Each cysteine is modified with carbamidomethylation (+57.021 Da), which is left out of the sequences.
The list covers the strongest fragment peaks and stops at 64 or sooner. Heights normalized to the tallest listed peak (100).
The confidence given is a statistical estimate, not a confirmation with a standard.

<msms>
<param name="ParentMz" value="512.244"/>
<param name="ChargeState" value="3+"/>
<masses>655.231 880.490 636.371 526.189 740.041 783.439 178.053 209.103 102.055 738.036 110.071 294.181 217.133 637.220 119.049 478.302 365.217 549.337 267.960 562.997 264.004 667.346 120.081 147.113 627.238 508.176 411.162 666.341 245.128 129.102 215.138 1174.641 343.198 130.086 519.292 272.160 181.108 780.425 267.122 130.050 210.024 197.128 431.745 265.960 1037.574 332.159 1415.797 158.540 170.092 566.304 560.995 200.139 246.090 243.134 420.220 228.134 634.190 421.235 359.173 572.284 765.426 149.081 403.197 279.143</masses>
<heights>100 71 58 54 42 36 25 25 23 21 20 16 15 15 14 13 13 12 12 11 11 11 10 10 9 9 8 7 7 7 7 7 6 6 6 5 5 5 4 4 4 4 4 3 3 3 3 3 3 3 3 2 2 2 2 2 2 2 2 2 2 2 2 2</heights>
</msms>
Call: HASDDEPFSALAFK
P(correct): 0.99
Mods: none
Formula: C69H99N17O23
Monoisotopic mass: 1533.7100 Da
Explained intensity: 71%
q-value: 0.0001
Taxon: Escherichia coli
Precursor neutral mass: 1533.710 Da
Explained peaks: 102.055 (E immonium) | 110.071 (H immonium) | 120.081 (F immonium) | 129.102 (y1-H2O) | 130.086 (y1-NH3) | 147.113 (y1) | 181.108 (a2) | 209.103 (b2) | 217.133 (internal PF-CO) | 245.128 (internal PF) | 272.160 (internal SAL) | 294.181 (y2) | 332.159 (internal PFS) | 343.198 (internal SALA) | 365.217 (y3) | 403.197 (internal PFSA) | 411.162 (b4) | 431.745 (y8-H2O++) | 478.302 (y4) | 508.176 (b5-H2O) | 526.189 (b5) | 549.337 (y5) | 627.238 (a6) | 636.371 (y6) | 637.220 (b6-H2O) | 655.231 (b6) | 765.426 (y7-H2O) | 783.439 (y7) | 880.490 (y8)

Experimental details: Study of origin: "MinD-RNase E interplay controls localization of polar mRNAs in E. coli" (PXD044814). Taxon: Escherichia coli. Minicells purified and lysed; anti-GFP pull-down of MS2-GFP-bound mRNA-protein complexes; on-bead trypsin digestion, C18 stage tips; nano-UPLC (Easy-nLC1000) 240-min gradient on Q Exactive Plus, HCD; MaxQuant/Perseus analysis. The peptides result from digestion with trypsin. Mass spectrometer: Q Exactive Plus. Multiply charged fragments may be listed at their singly charged m/z, since the data were charge-deconvoluted.